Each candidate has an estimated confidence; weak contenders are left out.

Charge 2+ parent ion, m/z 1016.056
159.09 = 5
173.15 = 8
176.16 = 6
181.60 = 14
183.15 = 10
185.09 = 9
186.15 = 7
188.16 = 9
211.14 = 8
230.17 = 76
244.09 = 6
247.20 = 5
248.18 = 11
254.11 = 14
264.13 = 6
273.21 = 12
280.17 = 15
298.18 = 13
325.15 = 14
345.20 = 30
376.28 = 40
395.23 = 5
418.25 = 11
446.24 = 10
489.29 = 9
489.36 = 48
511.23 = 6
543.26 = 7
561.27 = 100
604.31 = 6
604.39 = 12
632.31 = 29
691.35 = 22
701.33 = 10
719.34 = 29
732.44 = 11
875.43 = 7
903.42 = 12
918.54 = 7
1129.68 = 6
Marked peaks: PL-CO internal at 183.15; SP internal at 185.09; PL internal at 211.14; whole tag at 230.17; QD internal at 244.09; SPL-H2O internal at 280.17; SPL internal at 298.18; b1 at 345.20; y1 at 376.28; PSPL internal at 395.23; a2 at 418.25; b2 at 446.24; y2 at 489.36; b3-H2O at 543.26; b3 at 561.27; a4 at 604.31; y3 at 604.39; b4 at 632.31; a5 at 691.35; b5-H2O at 701.33; b5 at 719.34; y4 at 732.44; a7 at 875.43; b7 at 903.42; y6 at 918.54
Shortlist:
#1 (tmt)-DTDASPSPLSVQDLK(tmt) | 99%
Formula: C82[13C]8H149N19[15N]2O31
Calculated mass: 2030.0937 Da
Share of listed intensity explained: 80%
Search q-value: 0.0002
From protein: SURP and G-patch domain-containing protein 1 (Sugp1, Q68FU8)
Position in protein: 404-418
Organism: Rattus norvegicus
Order not fixed by the main ion series: P6-S7, P8-L9, S10-V11

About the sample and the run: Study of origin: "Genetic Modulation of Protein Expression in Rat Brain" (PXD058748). Biological source: Rattus norvegicus. The sample: material: whole brain. Protease: trypsin. Spectra from Orbitrap Fusion, fragmentation method HCD.